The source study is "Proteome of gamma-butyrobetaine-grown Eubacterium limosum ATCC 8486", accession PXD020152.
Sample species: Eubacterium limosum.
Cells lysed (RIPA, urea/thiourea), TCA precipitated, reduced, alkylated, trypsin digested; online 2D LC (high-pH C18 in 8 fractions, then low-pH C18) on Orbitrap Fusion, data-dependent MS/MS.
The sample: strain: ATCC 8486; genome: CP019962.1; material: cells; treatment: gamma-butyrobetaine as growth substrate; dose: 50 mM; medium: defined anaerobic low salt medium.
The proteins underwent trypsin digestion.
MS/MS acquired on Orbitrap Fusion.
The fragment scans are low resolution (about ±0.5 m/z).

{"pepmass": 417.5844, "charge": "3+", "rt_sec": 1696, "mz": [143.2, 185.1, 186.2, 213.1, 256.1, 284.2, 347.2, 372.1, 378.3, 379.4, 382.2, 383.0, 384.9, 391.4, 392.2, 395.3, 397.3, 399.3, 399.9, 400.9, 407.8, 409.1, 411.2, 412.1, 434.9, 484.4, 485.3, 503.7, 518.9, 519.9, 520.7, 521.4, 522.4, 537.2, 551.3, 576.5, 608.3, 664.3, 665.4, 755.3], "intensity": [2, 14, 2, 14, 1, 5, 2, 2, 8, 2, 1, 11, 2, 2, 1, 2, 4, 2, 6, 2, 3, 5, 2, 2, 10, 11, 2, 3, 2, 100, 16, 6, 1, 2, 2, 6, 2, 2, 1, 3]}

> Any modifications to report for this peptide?
No, none to report.

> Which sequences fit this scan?
VLAVIPAGAHFR
Posterior probability: 0.99

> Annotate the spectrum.
* 755.3 = y7
* 378.3 = y7++
* 434.9 = y8++ +I
* 484.4 = y9++ +V
* 519.9 = y10++ +A
* 576.5 = y11++ +L
* 384.9 = y11+++
* 213.1 = b2 +VL
* 284.2 = b3 +A
* 383.0 = b4 +V
* 664.3 = b7 +IPA
* 185.1 = a2
* 665.4 = b7 iso1

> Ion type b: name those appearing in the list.
b2, b3, b4 and b7.

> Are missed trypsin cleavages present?
No missed cleavages.